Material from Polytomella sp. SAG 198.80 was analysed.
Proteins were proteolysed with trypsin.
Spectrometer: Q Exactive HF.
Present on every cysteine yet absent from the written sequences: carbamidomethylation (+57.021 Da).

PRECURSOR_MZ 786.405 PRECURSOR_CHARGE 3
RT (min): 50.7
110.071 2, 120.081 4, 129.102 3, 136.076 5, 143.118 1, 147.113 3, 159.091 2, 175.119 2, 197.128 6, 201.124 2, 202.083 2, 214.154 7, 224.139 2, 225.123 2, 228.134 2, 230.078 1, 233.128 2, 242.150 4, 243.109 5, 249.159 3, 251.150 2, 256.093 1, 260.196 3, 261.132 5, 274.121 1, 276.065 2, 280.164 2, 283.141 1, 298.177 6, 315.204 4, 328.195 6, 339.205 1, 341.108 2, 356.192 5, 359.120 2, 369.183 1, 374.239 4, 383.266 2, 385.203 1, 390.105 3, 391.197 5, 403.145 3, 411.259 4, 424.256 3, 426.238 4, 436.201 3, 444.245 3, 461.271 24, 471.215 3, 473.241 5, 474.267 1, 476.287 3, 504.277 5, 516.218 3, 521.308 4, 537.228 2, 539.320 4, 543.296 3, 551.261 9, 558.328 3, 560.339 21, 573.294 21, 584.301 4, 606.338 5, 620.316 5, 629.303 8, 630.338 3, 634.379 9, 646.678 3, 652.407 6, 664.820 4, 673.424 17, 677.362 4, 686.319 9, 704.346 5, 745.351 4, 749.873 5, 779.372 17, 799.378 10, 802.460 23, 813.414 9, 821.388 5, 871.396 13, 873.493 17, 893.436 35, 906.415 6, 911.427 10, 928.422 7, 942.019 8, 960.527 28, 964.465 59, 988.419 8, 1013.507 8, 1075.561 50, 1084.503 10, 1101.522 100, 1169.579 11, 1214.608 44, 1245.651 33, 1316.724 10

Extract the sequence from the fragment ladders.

The precursor appears at m/z 786.405 with charge 3+; its neutral mass is 2356.193 Da.

The y series is read from the C-terminus and starts from water plus a proton (19.018):
y1 147.113: +128.095 = K
y2 260.196: +113.083 = L/I
y3 374.239: +114.043 = N
y4 461.271: +87.032 = S
y5 560.339: +99.068 = V
y6 673.424: +113.085 = L/I
y7 802.460: +129.036 = E
y8 873.493: +71.033 = A
y9 960.527: +87.034 = S
y10 1075.561: +115.034 = D
y12 1245.651: +170.090 = a gap that may be A + V, or G + L/I (this step gives no order)
Step from the last y ion to MH+: 1111.55 = residues not identified by this step

b series, read from the N-terminus, beginning at a proton (1.007):
b2 242.150: +241.143 = a gap that may be L/I + Q (this step gives no order)
b3 339.205: +97.055 = P
b4 426.238: +87.033 = S
b5 539.320: +113.082 = L/I
b6 652.407: +113.087 = L/I
b 1169.579: +517.172 = residues not identified by this step

Joining the ladders at b 652.407 and y 1245.651: 460.15 = residues not identified by this step
Joining the ladders at b 1169.579 and y 1245.651: 57.02 = G
Joining the ladders at b 1169.579 and y 1075.561: 113.07 = L/I

Combined: (241.143 Da)PSLL(460.15 Da)GLDSAELVSNLK. These steps give only the mass of each gap. Any L could be I.

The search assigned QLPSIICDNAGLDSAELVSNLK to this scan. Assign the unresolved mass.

Gap 241.143 -> QL (241.143)
Gap 460.15 -> C[Carbamidomethyl]DNA (460.138)
Total: 2356.194 Da calculated, 2356.193 Da from the precursor.

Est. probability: 99%
Assigned peaks: 129.102 [y1-H2O+] | 147.113 [y1+] | 214.154 [a2+] | 224.139 [b2-H2O+] | 225.123 [b2-NH3+] | 242.150 [b2+] | 243.109 [int. NAG] | 260.196 [y2+] | 280.164 [int. LPS-H2O] | 298.177 [int. LPS] | 339.205 [b3+] | 356.192 [int. NAGL] | 374.239 [y3+] | 390.105 [int. CDN] | 403.145 [int. DSAE] | 411.259 [int. LPSI] | 426.238 [b4+] | 444.245 [y4-NH3+] | 461.271 [y4+] | 521.308 [b5-H2O+] | 539.320 [b5+] | 560.339 [y5+] | 652.407 [b6+] | 673.424 [y6+] | 686.319 [int. PSIICD] | 802.460 [y7+] | 873.493 [y8+] | 960.527 [y9+] | 1075.561 [y10+] | 1169.579 [b11+] | 1245.651 [y12+] | 1316.724 [y13+]